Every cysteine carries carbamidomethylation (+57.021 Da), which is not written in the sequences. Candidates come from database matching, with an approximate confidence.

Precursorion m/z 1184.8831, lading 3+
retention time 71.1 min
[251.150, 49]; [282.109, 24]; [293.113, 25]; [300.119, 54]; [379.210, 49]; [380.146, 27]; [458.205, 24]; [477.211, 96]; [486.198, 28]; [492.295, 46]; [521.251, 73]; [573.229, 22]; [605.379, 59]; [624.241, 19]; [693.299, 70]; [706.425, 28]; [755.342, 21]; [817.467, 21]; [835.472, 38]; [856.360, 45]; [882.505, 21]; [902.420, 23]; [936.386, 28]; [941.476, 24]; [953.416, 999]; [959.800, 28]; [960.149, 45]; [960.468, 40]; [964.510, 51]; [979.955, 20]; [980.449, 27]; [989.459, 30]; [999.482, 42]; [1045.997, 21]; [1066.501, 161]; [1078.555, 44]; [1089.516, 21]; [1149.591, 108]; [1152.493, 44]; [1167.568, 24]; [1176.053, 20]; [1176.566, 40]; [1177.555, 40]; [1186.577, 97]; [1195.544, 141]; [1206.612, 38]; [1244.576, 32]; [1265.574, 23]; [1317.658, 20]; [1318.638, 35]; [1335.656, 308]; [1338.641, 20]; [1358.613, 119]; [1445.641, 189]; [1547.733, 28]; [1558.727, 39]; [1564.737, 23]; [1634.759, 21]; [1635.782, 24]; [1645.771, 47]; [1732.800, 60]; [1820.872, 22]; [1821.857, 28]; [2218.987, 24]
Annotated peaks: 251.150: b2 | 282.109: PDS-H2O internal | 293.113: YE internal | 300.119: PDS internal | 379.210: b3 | 380.146: SYE internal | 477.211: y8^2 | 486.198: PDSW internal | 492.295: b4 | 521.251: y4 | 573.229: PDSWS internal | 605.379: b5 | 693.299: y6 | 706.425: b6 | 817.467: b7-H2O | 835.472: b7 | 856.360: y7 | 902.420: b16-NH3^2 | 936.386: y8-NH3 | 953.416: y8 | 964.510: b8 | 1045.997: b19-NH3^2 | 1066.501: y9 | 1078.555: b9 | 1149.591: b10 | 1195.544: y10 | 1206.612: b11 | 1317.658: b12-H2O | 1318.638: b12-NH3 | 1335.656: b12 | 1358.613: y11 | 1445.641: y12 | 1547.733: b14 | 1558.727: y13 | 1634.759: b15 | 1645.771: y14 | 1732.800: y15
ID: LHQLLTEENAGEPDSWSSLSYEIPYGDCSVR
Confidence: 99%
Runners-up: -
Mods: only the fixed ones
Elemental formula: C154H230N40O55S
Monoisotopic mass: 3551.6151 Da
Precursor error: +3.5 ppm
Organism: Homo sapiens
Observed mass: 3551.627 Da
Residues the ladder does not order: L1-H2, P13-D14, G26-D27, C28-R31

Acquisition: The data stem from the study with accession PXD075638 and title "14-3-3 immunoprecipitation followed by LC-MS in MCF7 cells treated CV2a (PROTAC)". Organism of origin: Homo sapiens. Experimental condition: strain: MCF7; material: cells; extract: pan-14-3-3 immunoprecipitation. Cleaved with trypsin. Run on Orbitrap Exploris 480, fragmented with HCD.